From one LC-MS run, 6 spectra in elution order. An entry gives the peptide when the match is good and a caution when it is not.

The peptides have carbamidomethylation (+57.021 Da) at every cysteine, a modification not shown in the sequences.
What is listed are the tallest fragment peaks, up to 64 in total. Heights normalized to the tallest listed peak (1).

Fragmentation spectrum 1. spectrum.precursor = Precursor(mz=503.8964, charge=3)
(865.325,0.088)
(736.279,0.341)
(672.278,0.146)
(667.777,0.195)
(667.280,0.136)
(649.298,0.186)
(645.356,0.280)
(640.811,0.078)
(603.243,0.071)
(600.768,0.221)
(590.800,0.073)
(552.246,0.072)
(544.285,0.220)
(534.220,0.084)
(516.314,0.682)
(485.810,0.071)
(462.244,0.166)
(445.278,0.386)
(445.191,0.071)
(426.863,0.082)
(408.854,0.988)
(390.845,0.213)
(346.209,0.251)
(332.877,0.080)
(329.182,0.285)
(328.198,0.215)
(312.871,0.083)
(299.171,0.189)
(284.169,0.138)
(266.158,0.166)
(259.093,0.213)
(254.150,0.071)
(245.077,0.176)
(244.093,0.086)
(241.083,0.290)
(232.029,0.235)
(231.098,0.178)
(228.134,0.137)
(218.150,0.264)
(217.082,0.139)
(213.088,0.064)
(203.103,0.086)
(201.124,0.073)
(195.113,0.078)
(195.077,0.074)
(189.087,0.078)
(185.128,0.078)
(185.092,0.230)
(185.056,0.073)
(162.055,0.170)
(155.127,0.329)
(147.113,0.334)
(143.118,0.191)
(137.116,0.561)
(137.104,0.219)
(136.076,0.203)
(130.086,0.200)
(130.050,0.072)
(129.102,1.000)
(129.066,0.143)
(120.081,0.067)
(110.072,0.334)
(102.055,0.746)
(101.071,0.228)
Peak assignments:
147.113 y1 +K
218.150 y2 +A
346.209 y3 +Q
445.278 y4 +V
516.314 y5 +A
645.356 y6 +E
534.220 b4
736.279 b6 +SD
865.325 b7 +E
129.102 y1-H2O
130.086 y1-NH3
201.124 y2-NH3
328.198 y3-H2O
329.182 y3-NH3
603.243 b5-H2O
299.171 AVQ internal
101.071 immonium Q
102.055 immonium E
Candidates:
1. KM(ox)EESDEEAVQAK	0.99
Molecular formula: C60H100N16O27S
Precursor mass error: +0.6 ppm
Protein match: Lysine-specific demethylase 2A (KDM2A, Q9Y2K7)
Order not fixed by the main ion series: K1-E4, S5-D6

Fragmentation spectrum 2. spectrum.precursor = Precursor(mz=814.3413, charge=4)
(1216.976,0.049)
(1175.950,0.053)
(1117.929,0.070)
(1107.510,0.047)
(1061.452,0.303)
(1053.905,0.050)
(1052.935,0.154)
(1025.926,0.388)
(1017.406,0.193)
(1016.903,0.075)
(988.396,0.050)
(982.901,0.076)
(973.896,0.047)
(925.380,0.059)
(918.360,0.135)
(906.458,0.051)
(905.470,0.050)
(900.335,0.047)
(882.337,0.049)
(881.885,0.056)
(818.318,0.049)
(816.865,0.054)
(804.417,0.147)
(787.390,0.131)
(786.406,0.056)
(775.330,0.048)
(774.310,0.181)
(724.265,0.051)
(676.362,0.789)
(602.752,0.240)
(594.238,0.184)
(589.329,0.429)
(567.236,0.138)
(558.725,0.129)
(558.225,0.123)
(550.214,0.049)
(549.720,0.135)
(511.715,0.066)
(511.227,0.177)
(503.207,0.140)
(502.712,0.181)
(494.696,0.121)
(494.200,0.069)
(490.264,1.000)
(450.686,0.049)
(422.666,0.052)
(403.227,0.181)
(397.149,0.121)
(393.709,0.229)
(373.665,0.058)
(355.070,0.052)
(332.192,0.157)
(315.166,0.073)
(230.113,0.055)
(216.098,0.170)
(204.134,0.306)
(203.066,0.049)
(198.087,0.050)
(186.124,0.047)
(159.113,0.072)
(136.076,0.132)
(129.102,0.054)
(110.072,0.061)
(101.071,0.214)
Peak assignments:
204.134 y2 +GK
332.192 y3 +Q
403.227 y4 +A
490.264 y5 +S
589.329 y6 +V
676.362 y7 +S
804.417 y8 +Q
905.470 y9 +T
1107.510 y11 +SD
816.865 y16++
1025.926 y20++
1061.452 y21++ +A
203.066 b2 +DS
397.149 b4 +GH
502.712 b10++
567.236 b11++ +Q(deam)
602.752 b12++ +A
1016.903 b20++
1117.929 b22++ +DS
129.102 y1-H2O
186.124 y2-H2O
315.166 y3-NH3
786.406 y8-H2O
787.390 y8-NH3
393.709 y8-H2O++
973.896 y19-NH3++
1017.406 y20-NH3++
1052.935 y21-NH3++
450.686 b9-NH3++
494.200 b10-NH3++
558.225 b11-H2O++
558.725 b11-NH3++
594.238 b12-NH3++
900.335 b18-NH3++
1216.976 b24-H2O++
198.087 QS-H2O internal
216.098 QS internal
230.113 TQ internal
101.071 immonium Q
110.072 immonium H
136.076 immonium Y
Candidates:
1. DSGHRGYSGSQ(deam)ASDSEGHSEDSDTQSVSAQGK	0.90
2. DSGHR(cit)GYSGSQASDSEGHSEDSDTQSVSAQGK	0.10
Molecular formula: C126H192N42O60
Precursor mass error: +3.0 ppm
Protein match: Filaggrin (FLG, P20930)
Order not fixed by the main ion series: D1-S2, G3-H4, R5-S10, S13-E16, G17-E20, G31-K32

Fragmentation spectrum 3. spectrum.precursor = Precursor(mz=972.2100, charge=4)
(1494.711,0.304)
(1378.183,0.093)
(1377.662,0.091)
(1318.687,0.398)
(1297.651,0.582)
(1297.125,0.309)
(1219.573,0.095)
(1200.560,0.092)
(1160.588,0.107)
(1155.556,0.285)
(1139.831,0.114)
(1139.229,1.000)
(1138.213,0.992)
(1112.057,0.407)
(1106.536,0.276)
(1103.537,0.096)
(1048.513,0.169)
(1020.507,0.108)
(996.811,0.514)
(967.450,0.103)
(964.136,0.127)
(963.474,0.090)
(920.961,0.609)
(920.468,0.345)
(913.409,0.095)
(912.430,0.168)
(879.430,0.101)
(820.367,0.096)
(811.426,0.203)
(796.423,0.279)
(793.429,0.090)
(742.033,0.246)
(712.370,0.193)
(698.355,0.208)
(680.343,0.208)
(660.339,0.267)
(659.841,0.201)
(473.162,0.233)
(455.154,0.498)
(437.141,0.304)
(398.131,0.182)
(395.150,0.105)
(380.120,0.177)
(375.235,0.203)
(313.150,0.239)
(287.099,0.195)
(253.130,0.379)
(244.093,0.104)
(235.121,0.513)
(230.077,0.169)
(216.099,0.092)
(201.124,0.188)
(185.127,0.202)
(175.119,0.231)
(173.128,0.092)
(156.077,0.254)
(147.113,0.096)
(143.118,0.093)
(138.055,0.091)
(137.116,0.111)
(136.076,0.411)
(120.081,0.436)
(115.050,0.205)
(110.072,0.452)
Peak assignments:
175.119 y1 +R
375.235 y3 +LS
1318.687 y12
659.841 y12++
920.468 y16++
680.343 y18+++ +AQ
1112.057 y20++ +PS
1155.556 y21++ +S
964.136 y26+++
1138.213 y31+++
115.050 b2 +GG
230.077 b3 +D
287.099 b4 +G
473.162 b6 +GE
1103.537 y20-NH3++
455.154 b6-H2O
967.450 prec-H2O++++
244.093 GGE internal
313.150 PSQ internal
395.150 PHC internal
110.072 immonium H
120.081 immonium F
660.339 y12++ isotope
Candidates:
1. GGDGGEPSQLPHCPSVSPSAQPWTHPGQSQLFADLSR with an M+1 precursor	0.90
Molecular formula: C167H250N50O56S
Protein match: Amine oxidase [copper-containing] 3 (AOC3, Q16853)
Order not fixed by the main ion series: G5-E6, P7-P11, H12-V16, P18-S19, A20-Q21, P22-H25, P26-D34, L35-S36

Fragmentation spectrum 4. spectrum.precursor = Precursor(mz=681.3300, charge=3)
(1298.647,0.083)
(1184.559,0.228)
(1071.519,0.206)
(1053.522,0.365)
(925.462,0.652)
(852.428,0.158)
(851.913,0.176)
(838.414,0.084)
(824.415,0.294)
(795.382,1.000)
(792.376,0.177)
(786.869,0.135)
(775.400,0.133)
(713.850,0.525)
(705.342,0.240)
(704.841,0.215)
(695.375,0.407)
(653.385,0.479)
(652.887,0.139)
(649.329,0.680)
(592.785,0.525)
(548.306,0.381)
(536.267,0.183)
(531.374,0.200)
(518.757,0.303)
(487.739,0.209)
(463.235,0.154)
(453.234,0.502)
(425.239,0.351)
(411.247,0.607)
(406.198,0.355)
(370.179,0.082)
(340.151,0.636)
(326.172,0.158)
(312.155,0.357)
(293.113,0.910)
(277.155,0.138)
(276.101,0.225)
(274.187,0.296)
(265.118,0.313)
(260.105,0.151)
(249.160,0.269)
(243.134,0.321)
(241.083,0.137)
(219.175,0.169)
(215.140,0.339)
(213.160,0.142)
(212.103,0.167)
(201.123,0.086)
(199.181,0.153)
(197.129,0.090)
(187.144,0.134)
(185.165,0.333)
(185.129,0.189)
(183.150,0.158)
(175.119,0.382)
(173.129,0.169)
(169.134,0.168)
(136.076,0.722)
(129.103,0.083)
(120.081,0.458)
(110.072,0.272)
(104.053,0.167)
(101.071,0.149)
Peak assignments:
175.119 y1 +R
274.187 y2 +V
411.247 y3 +H
548.306 y4 +H
695.375 y5 +F
824.415 y6 +E
925.462 y7 +T
463.235 y7++
1053.522 y8 +Q
1184.559 y9 +M
592.785 y9++
649.329 y10++ +L
713.850 y11++ +E
795.382 y12++ +Y
851.913 y13++ +I
241.083 b2 +(pyro)-QE
340.151 b3 +V
453.234 b4 +I
518.757 y8-NH3++
704.841 y11-H2O++
705.342 y11-NH3++
786.869 y12-NH3++
312.155 a3
425.239 a4
185.165 VI-CO internal
213.160 VI internal
215.140 EL-CO internal
243.134 EL internal
249.160 IY-CO internal
260.105 MQ internal
265.118 YE-CO internal
277.155 IY internal
293.113 YE internal
406.198 IYE internal
101.071 immonium Q
104.053 immonium M
110.072 immonium H
120.081 immonium F
136.076 immonium Y
Candidates:
1. (pyro)-QEVIYELMQTEFHHVR	0.99
Molecular formula: C92H136N24O27S
Precursor mass error: -2.2 ppm
Protein match: A-kinase anchor protein 13 (AKAP13, Q12802)
Order not fixed by the main ion series: Q1-E2

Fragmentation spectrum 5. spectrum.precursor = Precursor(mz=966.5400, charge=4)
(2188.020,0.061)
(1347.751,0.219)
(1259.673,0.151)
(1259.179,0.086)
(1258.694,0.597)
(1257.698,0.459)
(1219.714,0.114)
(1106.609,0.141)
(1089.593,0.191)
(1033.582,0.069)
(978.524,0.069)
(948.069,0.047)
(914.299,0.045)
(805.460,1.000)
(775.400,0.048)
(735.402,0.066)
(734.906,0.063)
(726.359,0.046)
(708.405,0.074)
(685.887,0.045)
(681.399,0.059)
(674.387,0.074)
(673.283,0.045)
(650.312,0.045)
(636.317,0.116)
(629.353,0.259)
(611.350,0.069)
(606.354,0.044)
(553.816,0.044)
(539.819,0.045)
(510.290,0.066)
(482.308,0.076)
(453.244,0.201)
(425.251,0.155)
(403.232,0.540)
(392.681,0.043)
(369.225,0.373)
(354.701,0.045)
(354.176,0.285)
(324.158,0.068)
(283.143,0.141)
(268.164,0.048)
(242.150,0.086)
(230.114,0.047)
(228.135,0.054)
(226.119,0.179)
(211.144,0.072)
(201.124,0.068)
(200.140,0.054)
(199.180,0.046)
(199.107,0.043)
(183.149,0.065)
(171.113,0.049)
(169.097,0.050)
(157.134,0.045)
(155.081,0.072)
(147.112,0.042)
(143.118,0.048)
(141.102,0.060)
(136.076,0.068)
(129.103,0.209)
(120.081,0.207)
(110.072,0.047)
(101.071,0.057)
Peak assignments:
369.225 y3 +PPR
482.308 y4 +L
611.350 y5 +E
708.405 y6 +P
354.701 y6++
805.460 y7 +P
403.232 y7++
1089.593 y11
1257.698 y13 +PA
629.353 y13++
685.887 y14++ +L
681.399 b7
1106.609 b12
553.816 b12++
1219.714 b13 +L
1347.751 b14 +Q
674.387 b14++
141.102 PA-CO internal
143.118 GI-CO internal
155.081 PG internal
169.097 PA internal
171.113 GI internal
183.149 PL-CO internal
211.144 PL internal
226.119 QP internal
228.135 GGL internal
242.150 LQ internal
268.164 PGI internal
283.143 QPG internal
324.158 PPE internal
354.176 QPGA internal
453.244 PAGGGL internal
510.290 PLLGE internal
101.071 immonium Q
1258.694 y13 isotope
Candidates:
1. KPGILGDSPLGALQPGAQPANPLLGELPAGGGLPPELPPR with an M+1 precursor	0.70
2. KPGILGDSPLGALQPGAQPAN(deam)PLLGELPAGGGLPPELPPR	0.15
3. KPGILGDSPLGALQPGAQ(deam)PANPLLGELPAGGGLPPELPPR	0.05
Protein match: Ribonucleoprotein PTB-binding 1 (RAVER1, Q8IY67)

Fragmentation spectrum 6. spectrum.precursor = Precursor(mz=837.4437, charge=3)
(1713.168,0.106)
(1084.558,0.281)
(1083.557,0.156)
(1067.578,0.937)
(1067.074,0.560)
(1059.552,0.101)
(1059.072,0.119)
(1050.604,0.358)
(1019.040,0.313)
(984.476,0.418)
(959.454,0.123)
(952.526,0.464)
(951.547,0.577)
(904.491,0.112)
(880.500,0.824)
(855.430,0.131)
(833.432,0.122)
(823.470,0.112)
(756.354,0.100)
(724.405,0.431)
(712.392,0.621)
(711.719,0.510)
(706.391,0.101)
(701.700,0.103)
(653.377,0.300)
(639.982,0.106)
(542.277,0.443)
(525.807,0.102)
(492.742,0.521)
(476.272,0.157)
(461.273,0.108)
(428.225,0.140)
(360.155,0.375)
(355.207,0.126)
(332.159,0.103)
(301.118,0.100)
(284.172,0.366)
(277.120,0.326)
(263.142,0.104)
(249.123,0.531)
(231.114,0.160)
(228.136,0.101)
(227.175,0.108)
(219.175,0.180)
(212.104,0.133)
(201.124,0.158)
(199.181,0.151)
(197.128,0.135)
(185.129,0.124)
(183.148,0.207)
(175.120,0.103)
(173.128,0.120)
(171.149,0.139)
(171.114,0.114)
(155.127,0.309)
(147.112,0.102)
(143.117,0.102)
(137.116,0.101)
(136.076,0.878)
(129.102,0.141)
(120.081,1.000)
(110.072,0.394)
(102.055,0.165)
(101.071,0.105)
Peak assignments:
147.112 y1 +K
284.172 y2 +H
355.207 y3 +A
653.377 y6 +NAL
724.405 y7 +A
823.470 y8 +V
880.500 y9 +G
951.547 y10 +A
476.272 y10++
1050.604 y11 +V
525.807 y11++
277.120 b2 +EF
129.102 y1-H2O
360.155 b3-H2O
102.055 a1
249.123 a2
143.117 VA-CO internal
171.114 VA internal
185.129 AL internal
197.128 PV internal
228.136 VQ internal
101.071 immonium Q
110.072 immonium H
120.081 immonium F
136.076 immonium Y
Candidates:
1. EFTPPVQAAYQKVVAGVANALAHK with an M+1 precursor	0.35
2. EFTPPVQAAYQ(deam)KVVAGVANALAHK	0.25
3. EFTPPVQ(deam)AAYQKVVAGVANALAHK	0.25
Protein match: Hemoglobin subunit beta (HBB, P68871)

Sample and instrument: The sample derives from Homo sapiens. The sample: material: formalin-fixed paraffin-embedded tumor tissue; clinical group: diffuse large B-cell lymphoma; mixed: patient tumor and super-SILAC cell line standard; extract: tryptic peptides, strong anion exchange fractionation. The sample was digested using trypsin. Dissociation method: HCD.